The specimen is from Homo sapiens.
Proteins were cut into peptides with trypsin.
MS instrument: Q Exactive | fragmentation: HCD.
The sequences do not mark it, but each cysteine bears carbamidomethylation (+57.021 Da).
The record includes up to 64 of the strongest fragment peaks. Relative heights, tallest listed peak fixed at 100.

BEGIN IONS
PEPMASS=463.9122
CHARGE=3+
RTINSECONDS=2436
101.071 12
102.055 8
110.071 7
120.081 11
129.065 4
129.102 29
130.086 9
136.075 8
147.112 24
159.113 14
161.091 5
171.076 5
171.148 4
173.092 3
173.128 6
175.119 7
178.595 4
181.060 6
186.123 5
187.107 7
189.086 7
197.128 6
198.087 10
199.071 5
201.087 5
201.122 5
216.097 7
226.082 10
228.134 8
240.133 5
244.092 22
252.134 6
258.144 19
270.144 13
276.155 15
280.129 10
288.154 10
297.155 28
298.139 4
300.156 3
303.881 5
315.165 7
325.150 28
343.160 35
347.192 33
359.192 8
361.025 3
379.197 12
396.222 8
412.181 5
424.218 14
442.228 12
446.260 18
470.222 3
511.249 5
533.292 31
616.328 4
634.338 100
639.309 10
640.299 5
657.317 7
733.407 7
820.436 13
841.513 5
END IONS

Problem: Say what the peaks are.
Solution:
m/z 101.071: imm. Q
m/z 102.055: a1
m/z 129.102: y1-H2O
m/z 130.086: y1-NH3
m/z 147.112: y1
m/z 159.113: SV-CO internal
m/z 161.091: TS-CO internal
m/z 171.076: TS-H2O internal
m/z 173.092: AE-CO internal
m/z 173.128: VT-CO internal
m/z 187.107: SV internal
m/z 189.086: TS internal
m/z 201.087: AE internal
m/z 201.122: VT internal
m/z 216.097: a2
m/z 226.082: b2-H2O
m/z 228.134: VQ internal
m/z 244.092: b2
m/z 258.144: y2-H2O
m/z 270.144: SVT-H2O internal
m/z 276.155: y2
m/z 288.154: SVT internal
m/z 300.156: VAE internal
m/z 315.165: a3
m/z 325.150: b3-H2O
m/z 343.160: b3
m/z 347.192: y3
m/z 359.192: TSVA internal
m/z 424.218: b4-H2O
m/z 442.228: b4
m/z 446.260: y4
m/z 533.292: y5
m/z 616.328: y6-H2O
m/z 634.338: y6
m/z 639.309: b6-H2O
m/z 657.317: b6
m/z 733.407: y7
m/z 820.436: y8

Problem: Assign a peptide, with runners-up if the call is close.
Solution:
  ENVVQSVTSVAEK 0.99

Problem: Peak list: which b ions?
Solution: b2, b3, b4 and b6.